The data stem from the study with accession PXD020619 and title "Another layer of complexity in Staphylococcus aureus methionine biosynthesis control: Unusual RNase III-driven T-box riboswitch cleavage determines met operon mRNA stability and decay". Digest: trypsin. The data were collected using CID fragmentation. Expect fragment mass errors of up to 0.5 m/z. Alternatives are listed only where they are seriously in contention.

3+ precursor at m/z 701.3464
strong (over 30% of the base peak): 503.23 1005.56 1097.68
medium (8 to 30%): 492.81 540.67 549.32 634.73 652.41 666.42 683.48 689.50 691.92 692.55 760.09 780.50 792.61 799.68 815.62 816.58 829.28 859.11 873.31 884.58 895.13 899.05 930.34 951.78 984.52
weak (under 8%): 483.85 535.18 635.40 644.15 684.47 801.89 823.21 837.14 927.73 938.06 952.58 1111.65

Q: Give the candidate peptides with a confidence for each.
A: HTNEGIFQGLPQNFNVMR (confident, 99%)

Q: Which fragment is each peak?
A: {"483.85": "b9-18^2", "492.81": "b9^2", "503.23": "y8^2", "549.32": "b10^2", "635.40": "b6-17", "652.41": "b6 or y11^2", "666.42": "y5", "780.50": "y6", "792.61": "b14^2", "899.05": "b16^2", "984.52": "b9", "1005.56": "y8", "1097.68": "b10"}

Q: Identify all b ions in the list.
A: b9, b10, b14 and b16.

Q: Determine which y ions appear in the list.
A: y5, y6 and y8.

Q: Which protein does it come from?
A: Para-aminobenzoate synthase component II (pabA, A0A0H3K6Q7), residues 110 to 127.

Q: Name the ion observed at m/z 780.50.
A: The ion y6 accounts for m/z 780.50: the last 6 residues (NFNVMR), charge 1+.